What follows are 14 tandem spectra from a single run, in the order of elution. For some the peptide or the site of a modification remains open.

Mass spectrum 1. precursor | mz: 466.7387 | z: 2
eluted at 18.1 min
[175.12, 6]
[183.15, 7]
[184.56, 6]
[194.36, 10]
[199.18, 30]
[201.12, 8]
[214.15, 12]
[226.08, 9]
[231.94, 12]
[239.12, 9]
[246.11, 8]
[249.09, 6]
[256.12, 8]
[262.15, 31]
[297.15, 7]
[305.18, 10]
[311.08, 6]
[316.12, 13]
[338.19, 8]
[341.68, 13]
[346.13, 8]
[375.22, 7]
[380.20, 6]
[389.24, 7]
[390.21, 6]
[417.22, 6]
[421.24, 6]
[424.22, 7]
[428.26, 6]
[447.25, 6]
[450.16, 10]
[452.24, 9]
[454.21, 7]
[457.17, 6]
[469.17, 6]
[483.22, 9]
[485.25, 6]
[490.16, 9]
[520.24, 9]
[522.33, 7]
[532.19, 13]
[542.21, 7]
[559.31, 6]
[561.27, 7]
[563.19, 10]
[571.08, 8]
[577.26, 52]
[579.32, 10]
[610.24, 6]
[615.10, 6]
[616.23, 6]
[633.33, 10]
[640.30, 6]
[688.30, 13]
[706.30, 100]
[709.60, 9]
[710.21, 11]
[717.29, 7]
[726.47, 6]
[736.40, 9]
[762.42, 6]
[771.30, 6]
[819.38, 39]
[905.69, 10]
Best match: LLEGEESR, probability 85%
Monoisotopic mass: 931.4611 Da | Bond coverage: 5 of 7 | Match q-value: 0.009 | Residues the ladder does not order: S7-R8
Annotated peaks: y6 706.30, y5 577.26, y7 819.38, y2 262.15, a2 199.18, y6-H2O 688.30, internal EGE 316.12, y4 520.24, internal EES 346.13

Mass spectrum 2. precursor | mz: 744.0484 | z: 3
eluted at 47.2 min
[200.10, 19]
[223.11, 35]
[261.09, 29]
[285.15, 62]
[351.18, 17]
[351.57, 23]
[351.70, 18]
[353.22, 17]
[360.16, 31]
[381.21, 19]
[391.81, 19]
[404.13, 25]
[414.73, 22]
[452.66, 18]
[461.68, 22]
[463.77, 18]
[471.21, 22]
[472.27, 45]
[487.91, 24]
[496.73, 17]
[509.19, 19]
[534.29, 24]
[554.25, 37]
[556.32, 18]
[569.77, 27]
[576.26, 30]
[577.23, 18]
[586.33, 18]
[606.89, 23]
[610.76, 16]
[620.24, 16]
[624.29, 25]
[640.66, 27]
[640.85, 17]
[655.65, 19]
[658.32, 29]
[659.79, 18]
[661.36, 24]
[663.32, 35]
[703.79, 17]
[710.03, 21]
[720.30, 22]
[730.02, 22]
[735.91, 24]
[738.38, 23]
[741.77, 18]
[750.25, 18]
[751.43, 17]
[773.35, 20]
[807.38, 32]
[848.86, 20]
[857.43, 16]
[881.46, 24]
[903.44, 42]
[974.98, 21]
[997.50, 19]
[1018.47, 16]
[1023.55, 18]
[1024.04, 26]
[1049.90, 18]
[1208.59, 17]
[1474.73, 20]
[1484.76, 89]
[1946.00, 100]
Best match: NAVWLSTIHHDQPMKPLDK, probability 60%
Annotated peaks: y16 1946.00, b3 285.15, y4 472.27, b14-NH3 2+ 807.38, y7 2+ 414.73

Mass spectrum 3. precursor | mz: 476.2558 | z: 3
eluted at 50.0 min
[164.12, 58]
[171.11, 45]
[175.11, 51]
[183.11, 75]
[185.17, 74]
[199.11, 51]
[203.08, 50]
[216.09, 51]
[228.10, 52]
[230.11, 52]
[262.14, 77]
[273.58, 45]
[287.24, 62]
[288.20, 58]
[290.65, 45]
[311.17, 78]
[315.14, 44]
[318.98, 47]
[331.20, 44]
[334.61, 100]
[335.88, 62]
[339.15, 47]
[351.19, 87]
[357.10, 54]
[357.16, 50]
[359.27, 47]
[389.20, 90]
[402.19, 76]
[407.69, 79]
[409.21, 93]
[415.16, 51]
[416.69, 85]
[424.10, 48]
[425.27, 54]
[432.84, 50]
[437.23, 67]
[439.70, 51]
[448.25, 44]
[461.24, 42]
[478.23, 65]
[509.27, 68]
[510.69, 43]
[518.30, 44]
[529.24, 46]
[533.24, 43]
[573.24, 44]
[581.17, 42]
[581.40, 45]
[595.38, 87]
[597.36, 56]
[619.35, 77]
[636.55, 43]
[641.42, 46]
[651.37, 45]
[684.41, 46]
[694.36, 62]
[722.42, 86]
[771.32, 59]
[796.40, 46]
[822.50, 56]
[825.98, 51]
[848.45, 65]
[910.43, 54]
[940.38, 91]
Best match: no confident match

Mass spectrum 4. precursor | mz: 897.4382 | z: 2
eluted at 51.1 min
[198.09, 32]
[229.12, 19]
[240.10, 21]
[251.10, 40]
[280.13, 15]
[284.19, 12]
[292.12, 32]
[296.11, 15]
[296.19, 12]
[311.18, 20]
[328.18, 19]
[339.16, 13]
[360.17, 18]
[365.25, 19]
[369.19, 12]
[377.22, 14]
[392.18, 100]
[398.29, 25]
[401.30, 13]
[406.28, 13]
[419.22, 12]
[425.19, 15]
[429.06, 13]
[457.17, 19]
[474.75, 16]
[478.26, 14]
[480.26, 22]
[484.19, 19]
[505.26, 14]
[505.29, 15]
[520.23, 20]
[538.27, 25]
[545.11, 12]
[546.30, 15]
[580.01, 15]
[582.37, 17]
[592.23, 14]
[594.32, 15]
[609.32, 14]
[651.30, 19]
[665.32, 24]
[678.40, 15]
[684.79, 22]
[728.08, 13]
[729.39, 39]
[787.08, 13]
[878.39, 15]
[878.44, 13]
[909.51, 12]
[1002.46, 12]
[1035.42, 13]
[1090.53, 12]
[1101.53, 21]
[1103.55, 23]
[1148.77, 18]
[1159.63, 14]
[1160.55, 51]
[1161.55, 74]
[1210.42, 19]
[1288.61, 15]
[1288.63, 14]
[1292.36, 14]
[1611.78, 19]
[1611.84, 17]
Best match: MKEMLAKDLEESQGGK, probability 35%
Annotated peaks: y11 1161.55, b4 520.23, y10 1090.53

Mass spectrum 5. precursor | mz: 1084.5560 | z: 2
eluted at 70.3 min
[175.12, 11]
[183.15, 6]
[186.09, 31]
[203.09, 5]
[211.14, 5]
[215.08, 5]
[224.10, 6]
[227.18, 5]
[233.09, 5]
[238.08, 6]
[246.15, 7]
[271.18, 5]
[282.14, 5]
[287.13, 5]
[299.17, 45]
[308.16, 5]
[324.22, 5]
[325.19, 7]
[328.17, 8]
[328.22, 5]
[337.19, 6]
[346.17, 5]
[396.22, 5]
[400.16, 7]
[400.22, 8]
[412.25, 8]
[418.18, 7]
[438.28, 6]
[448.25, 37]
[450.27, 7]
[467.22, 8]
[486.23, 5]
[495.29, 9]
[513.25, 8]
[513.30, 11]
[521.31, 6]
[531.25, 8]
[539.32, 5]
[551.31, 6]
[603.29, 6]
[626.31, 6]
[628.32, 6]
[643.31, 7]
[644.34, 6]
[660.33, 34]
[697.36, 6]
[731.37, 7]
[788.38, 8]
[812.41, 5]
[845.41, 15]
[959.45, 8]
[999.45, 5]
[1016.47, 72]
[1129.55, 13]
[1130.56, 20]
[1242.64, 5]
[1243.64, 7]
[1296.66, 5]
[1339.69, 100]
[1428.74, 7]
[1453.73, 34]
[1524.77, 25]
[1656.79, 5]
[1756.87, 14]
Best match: GQILTMANPIIGNGGAPDTTAR, probability 99%
Monoisotopic mass: 2167.1056 Da | Bond coverage: 17 of 21 | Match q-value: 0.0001 | Residues the ladder does not order: G1-Q2, P17-D18, A21-R22
Annotated peaks: y14 1339.69, y11 1016.47, b3 299.17, y4 448.25, y6 660.33, y15 1453.73, b2 186.09, y16 1524.77, y9 845.41, y18 1756.87, y12 1129.55, b5 513.30, b5-H2O 495.29, b4 412.25, y8 788.38, y10 959.45, y13 isotope 1243.64, y2 246.15, internal NPI 325.19, internal TMAN 418.18, y7 731.37, y6-NH3 643.31, b7-H2O 697.36, internal PI-CO 183.15, b6 644.34, a3 271.18, b3-NH3 282.14, internal ILT 328.22, internal TM 233.09, y13 1242.64, internal PI 211.14, internal PII 324.22, internal IL 227.18, y11-NH3 999.45, internal MA 203.09

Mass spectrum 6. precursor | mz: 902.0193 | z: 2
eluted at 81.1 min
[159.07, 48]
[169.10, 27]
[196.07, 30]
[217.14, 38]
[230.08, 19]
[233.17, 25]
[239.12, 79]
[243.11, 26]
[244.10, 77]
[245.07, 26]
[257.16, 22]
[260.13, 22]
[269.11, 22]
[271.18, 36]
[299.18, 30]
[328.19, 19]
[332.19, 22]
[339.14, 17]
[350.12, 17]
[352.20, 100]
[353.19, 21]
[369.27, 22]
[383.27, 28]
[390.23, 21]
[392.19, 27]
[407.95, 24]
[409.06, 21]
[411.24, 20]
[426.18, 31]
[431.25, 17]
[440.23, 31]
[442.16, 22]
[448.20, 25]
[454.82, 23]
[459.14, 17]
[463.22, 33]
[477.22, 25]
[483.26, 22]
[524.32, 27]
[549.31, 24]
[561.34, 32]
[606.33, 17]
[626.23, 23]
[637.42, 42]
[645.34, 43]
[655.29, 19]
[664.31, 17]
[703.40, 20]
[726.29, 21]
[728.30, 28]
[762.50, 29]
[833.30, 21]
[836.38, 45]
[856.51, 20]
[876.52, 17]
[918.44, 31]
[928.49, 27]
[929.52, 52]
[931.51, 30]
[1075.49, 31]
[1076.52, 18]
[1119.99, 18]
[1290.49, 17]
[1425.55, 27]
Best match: THLPLSLLPQSLLDQK, probability 60%
Annotated peaks: b3 352.20, b2 239.12, y6 703.40

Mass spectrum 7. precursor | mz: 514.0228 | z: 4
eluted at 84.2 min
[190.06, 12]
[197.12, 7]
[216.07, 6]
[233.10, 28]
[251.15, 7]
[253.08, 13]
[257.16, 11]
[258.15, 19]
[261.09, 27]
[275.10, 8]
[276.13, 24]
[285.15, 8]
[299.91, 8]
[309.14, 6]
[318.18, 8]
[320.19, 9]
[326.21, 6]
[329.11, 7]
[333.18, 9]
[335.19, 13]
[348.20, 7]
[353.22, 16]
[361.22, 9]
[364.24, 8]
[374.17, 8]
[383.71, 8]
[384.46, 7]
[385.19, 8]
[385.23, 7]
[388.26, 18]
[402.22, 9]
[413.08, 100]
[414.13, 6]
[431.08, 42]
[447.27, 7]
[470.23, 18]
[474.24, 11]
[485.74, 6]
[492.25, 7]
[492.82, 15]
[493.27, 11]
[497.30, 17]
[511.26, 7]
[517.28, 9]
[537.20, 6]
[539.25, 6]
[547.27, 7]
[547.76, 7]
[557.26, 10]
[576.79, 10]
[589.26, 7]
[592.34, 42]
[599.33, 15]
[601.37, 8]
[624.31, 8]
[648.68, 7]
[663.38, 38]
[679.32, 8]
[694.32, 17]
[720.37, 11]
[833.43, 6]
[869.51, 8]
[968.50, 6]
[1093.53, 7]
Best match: MELLHPLGSDSPIAGFLQK, probability 90%
Monoisotopic mass: 2052.0714 Da | Bond coverage: 6 of 18 | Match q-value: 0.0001 | Residues the ladder does not order: M1-E2, L4-H5, P6-D10, S11-I13, G15-K19
Annotated peaks: y5 592.34, y6 663.38, a2 233.10, b2 261.09, internal AGF 276.13, y2-NH3 258.15, y2-H2O 257.16, internal ELLH 493.27, b5 624.31, b3 374.17, b10 2+ 547.27, b10 1093.53

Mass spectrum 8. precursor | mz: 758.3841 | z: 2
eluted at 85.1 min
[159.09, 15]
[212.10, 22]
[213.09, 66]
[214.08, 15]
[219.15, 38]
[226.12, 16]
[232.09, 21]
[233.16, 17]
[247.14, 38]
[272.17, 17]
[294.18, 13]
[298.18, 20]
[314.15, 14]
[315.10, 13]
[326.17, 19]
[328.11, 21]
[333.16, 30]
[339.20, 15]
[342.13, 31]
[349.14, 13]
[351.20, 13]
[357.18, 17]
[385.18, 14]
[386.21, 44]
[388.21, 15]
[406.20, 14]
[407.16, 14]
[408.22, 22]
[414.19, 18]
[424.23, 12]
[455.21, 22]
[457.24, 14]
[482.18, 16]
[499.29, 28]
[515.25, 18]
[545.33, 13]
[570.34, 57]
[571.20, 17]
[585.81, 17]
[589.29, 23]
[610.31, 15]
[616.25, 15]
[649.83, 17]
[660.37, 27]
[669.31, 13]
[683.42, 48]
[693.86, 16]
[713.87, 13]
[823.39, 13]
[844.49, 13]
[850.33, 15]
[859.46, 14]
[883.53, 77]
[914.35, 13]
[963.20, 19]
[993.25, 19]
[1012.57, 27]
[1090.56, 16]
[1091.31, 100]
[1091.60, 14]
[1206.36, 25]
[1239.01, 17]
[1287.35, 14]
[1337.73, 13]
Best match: unidentified

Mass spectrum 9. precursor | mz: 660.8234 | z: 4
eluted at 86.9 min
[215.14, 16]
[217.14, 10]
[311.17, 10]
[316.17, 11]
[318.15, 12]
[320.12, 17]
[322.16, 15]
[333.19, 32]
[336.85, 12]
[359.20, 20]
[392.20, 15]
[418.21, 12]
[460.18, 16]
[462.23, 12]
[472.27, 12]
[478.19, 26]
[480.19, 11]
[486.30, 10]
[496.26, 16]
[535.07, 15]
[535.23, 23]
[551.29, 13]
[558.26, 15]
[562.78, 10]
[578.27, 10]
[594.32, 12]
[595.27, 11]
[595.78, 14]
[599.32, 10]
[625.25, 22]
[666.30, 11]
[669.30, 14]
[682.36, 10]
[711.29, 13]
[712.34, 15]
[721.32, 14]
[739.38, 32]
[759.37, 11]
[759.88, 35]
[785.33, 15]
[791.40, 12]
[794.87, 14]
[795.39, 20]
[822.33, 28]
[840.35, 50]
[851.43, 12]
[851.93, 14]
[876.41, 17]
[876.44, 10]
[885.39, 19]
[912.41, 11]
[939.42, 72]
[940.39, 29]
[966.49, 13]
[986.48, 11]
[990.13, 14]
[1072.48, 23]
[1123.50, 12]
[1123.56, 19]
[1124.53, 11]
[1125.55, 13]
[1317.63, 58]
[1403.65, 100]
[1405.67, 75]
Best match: ASGFDFSQVLALSGAGQQHGSVYWK, probability 90%
Monoisotopic mass: 2639.2769 Da | Bond coverage: 11 of 24 | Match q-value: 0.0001 | Residues the ladder does not order: A1-D5, S7-Q8, L10-A11, L12-S13, G14-Q18, S21-V22, W24-K25
Annotated peaks: b9 939.42, y12 1317.63, b8 840.35, y2 333.19, y6 739.38, b8-H2O 822.33, b5 478.19, b6 625.25, b11 1123.56, internal GFD 320.12, y3 496.26, b5-H2O 460.18, y9-NH3 2+ 558.26, y16 2+ isotope 851.93, internal FSQV 462.23, y16 2+ 851.43, y14 2+ 759.37, y2-NH3 316.17, y8-H2O 986.48, y7 876.44, y5 682.36

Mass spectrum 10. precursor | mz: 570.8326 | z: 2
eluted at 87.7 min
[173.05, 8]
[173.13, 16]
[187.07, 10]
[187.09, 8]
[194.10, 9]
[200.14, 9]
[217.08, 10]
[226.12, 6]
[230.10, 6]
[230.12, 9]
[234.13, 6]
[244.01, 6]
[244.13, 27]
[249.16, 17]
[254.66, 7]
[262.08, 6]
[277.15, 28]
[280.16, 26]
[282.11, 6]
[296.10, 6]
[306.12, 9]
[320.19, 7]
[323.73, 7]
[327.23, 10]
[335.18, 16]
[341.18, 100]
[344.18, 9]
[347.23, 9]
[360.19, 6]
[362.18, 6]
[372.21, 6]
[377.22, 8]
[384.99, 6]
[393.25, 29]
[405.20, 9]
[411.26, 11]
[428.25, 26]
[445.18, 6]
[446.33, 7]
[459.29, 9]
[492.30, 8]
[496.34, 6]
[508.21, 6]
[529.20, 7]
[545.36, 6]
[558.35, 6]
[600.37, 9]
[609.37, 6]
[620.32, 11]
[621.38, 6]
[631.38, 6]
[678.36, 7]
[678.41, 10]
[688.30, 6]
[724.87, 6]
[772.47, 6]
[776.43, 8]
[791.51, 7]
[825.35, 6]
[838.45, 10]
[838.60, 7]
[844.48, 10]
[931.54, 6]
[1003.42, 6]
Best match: IYLPLSLPPQ, probability 50%
Annotated peaks: y3 341.18, b2 277.15, y2 244.13, a2 249.16, internal LPLS 411.26, b5 600.37, y2-H2O 226.12

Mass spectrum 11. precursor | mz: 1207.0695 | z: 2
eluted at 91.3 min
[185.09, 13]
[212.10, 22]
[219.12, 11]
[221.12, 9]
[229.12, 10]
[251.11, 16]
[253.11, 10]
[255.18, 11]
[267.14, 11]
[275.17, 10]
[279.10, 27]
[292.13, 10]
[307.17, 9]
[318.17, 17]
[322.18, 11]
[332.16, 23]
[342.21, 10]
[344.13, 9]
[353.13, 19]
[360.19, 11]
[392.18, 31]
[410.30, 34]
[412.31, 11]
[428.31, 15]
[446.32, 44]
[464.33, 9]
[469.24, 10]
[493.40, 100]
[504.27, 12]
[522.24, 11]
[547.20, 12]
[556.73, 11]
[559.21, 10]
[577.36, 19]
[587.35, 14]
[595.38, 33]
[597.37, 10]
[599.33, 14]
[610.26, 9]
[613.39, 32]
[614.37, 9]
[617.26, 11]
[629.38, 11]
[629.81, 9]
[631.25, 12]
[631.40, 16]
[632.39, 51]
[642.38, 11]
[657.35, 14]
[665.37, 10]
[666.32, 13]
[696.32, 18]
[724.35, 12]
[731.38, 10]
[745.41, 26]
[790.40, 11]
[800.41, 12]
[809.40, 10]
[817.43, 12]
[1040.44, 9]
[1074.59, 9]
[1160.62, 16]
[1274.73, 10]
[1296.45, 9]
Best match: DYLTTFYSFDSGTVAEQEIVK, probability 60%
Annotated peaks: b3 392.18, b2 279.10, y6 745.41, a2 251.11, y11 1160.62, y12-NH3 2+ 629.81

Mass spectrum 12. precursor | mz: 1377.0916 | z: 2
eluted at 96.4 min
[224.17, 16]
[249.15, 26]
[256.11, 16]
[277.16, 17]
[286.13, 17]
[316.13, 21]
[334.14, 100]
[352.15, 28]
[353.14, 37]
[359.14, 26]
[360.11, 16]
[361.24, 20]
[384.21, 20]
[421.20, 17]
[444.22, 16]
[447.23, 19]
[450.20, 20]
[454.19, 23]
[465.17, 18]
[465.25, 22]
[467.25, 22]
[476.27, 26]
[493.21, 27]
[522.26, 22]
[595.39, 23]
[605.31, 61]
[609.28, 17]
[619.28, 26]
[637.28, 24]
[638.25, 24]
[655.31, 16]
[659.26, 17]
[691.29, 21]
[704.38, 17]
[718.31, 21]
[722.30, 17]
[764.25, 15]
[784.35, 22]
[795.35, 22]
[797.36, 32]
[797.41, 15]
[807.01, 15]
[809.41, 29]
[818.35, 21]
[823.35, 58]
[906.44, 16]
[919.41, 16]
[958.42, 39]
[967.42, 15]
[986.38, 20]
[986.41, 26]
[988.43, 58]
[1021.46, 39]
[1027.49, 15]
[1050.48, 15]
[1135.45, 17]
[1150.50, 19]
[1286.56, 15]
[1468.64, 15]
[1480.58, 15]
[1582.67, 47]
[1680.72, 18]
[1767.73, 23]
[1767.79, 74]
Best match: STYLGDWYSVNWMEDSDVEDLTK, probability 99%
Monoisotopic mass: 2752.1850 Da | Bond coverage: 14 of 22 | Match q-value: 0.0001 | Residues the ladder does not order: S1-Y3, L4-G5, V10-N11, W12-M13, S16-D17, L21-K23
Annotated peaks: b3-H2O 334.14, y15 1767.79, y5 605.31, b7 823.35, a8 958.42, y9 1021.46, b3 352.15, b6-H2O 619.28, y4 476.27, b8 986.41, b6 637.28, b5 522.26, y3 361.24, y10 1150.50, internal DWY 465.17, y14 1680.72, y6 704.38, y8 906.44, b11 1286.56

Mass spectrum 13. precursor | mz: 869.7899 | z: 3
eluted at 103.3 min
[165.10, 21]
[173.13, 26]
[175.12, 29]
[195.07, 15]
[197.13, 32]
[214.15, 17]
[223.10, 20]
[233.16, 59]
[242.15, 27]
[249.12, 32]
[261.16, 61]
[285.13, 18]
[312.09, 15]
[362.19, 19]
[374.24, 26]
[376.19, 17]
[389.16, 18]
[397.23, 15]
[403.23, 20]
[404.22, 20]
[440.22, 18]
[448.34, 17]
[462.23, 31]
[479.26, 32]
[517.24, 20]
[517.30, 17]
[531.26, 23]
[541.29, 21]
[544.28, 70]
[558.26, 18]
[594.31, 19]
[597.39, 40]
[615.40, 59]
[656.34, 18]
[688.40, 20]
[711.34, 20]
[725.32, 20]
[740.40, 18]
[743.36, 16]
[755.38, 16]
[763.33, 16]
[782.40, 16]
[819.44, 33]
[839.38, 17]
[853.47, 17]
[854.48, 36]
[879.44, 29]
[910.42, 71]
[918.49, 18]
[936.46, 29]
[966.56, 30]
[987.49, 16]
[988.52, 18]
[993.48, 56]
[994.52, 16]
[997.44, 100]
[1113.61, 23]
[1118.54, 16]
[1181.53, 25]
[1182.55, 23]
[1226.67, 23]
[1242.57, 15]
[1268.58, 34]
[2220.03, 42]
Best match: FILPPSYVPVILSGMGGPMTFIDR, probability 90%
Monoisotopic mass: 2606.3641 Da | Bond coverage: 11 of 23 | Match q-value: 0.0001 | Residues the ladder does not order: F1-I2, P4-V10, G14-M15, M19-F21, I22-D23
Annotated peaks: internal PPSYV 544.28, b2 261.16, a2 233.16, y9 993.48, y12 1268.58, y7 879.44, y1 175.12, y8 936.46, b3 374.24, y11 1181.53, b10 1113.61, y3 403.23, y7 2+ 440.22, internal FID 376.19, y6 782.40

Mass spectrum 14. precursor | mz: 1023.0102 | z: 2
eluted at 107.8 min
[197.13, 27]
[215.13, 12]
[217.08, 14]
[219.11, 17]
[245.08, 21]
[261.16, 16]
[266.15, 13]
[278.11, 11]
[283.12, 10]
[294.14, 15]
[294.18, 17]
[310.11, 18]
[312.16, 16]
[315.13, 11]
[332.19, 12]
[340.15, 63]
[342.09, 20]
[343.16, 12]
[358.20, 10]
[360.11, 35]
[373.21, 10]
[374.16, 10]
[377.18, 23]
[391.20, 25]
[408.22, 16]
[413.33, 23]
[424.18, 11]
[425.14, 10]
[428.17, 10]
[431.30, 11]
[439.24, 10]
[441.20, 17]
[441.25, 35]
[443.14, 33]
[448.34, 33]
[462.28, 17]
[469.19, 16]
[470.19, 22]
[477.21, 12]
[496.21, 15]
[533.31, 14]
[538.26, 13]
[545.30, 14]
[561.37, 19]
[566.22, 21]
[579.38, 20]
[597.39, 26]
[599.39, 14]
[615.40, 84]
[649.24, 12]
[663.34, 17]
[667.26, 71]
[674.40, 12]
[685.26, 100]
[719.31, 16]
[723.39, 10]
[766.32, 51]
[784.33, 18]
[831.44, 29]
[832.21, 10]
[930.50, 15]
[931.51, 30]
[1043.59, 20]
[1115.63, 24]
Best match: (pyro)-QLDEDTVFALVNYIFFK, probability 99%
Monoisotopic mass: 2044.0193 Da | Bond coverage: 9 of 16 | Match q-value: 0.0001 | Residues the ladder does not order: Q1-D3, D5-T6, F8-A9, N12-I14, F16-K17
Annotated peaks: b6 685.26, b6-H2O 667.26, b3 340.15, b7-H2O 766.32, y3 441.25, y6 831.44, a2 197.13, internal NYI 391.20, b5-H2O 566.22, y8 1043.59, b7 784.33, y2 294.18, a4 441.20, internal IFF 408.22, b4 469.19, a3 312.16, y7 930.50

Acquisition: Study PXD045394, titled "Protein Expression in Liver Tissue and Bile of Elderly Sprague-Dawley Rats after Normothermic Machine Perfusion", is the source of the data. Derived from Rattus norvegicus. The study asks how donor age affects liver graft quality during normothermic ex vivo machine perfusion. Livers from 3- and 12-month-old rats were either perfused for 6 hours at 37 °C or kept in static cold storage as reference (6 per group). Liver tissue and bile after perfusion were analysed by label-free proteomics. The sample: strain: Sprague-Dawley; material: liver tissue. Protease for the digest: trypsin. Spectra from impact II.